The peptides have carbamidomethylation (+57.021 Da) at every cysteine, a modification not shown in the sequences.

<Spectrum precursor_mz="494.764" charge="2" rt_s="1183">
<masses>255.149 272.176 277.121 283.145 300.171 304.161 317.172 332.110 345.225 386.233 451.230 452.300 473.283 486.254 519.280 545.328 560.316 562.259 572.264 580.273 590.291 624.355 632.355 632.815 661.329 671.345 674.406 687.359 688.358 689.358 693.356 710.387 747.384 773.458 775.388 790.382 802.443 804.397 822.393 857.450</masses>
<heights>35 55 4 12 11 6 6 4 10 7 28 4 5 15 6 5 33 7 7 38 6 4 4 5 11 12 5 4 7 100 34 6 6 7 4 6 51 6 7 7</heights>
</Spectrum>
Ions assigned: 345.225 y3 +GLR; 473.283 y4 +Q; 560.316 y5 +S; 689.358 y6 +E; 802.443 y7 +L; 300.171 b2 +WL; 671.345 y6-H2O; 272.176 a2; 486.254 parent-NH3++
Suggested sequence: WLESQGLR
Certainty: 99%
Competing matches: -
PTMs: none
Chemical formula: C44H69N13O13
Intensity explained: 49%
Backbone bonds with an ion: 5 of 7
Species: Myxococcus xanthus
Neutral mass: 987.513 Da

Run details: Species of origin: Myxococcus xanthus DK 1622. Conditions of this sample: strain: DK1622 background; material: cells. Digestion of the proteins employed trypsin. Which instrument and fragmentation? Orbitrap Exploris 480 and HCD.